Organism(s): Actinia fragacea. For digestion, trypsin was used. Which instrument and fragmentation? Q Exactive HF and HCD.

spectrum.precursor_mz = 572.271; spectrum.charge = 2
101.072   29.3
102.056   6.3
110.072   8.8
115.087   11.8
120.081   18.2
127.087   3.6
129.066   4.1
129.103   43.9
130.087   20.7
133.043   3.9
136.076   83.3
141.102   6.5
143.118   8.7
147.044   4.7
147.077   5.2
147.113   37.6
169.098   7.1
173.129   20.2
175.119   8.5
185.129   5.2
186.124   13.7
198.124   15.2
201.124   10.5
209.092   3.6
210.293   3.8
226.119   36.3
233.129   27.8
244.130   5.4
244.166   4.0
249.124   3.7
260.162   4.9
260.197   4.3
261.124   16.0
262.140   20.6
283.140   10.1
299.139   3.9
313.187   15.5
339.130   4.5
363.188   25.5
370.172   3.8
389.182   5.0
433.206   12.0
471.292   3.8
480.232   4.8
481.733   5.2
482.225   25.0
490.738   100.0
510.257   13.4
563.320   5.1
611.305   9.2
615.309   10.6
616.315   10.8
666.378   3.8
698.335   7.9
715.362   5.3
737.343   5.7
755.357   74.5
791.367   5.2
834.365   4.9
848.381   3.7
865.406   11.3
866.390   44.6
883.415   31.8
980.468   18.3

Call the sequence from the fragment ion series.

A neutral mass of 1142.527 Da follows from the precursor at m/z 572.271 with charge 2+.

y series read C-terminus first; origin at water plus a proton (19.018):
y1 147.113: +128.095 = K
y2 262.140: +115.027 = D
y3 363.188: +101.048 = T
y4 510.257: +147.069 = F
y5 611.305: +101.048 = T
y6 698.335: +87.030 = S
y7 755.357: +57.022 = G
y8 883.415: +128.058 = Q
y9 980.468: +97.053 = P
Remainder from the last y ion to MH+: 163.07 = Y

b ladder from the N-terminus, baseline proton = 1.007:
b2 261.124: +260.117 = possibly L/I + M(+15.99), or P + Y (order not shown)
b3 389.182: +128.058 = Q

Peptide match YPQGSTFTDK; calc. mass 1142.524 Da.

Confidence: very high, 99%
Fragment assignments:
101.072  Imm-Q
120.081  Imm-F
129.103  y1-H2O
130.087  y1-NH3
136.076  Imm-Y
147.113  y1
198.124  internal PQ-CO
226.119  internal PQ
233.129  a2
244.130  y2-H2O
249.124  internal TF
261.124  b2
262.140  y2
283.140  internal PQG
363.188  y3
370.172  internal PQGS
389.182  b3
433.206  y8-H2O++
481.733  y9-H2O++
482.225  y9-NH3++
490.738  y9++
510.257  y4
611.305  y5
698.335  y6
737.343  y7-H2O
755.357  y7
865.406  y8-H2O
866.390  y8-NH3
883.415  y8
980.468  y9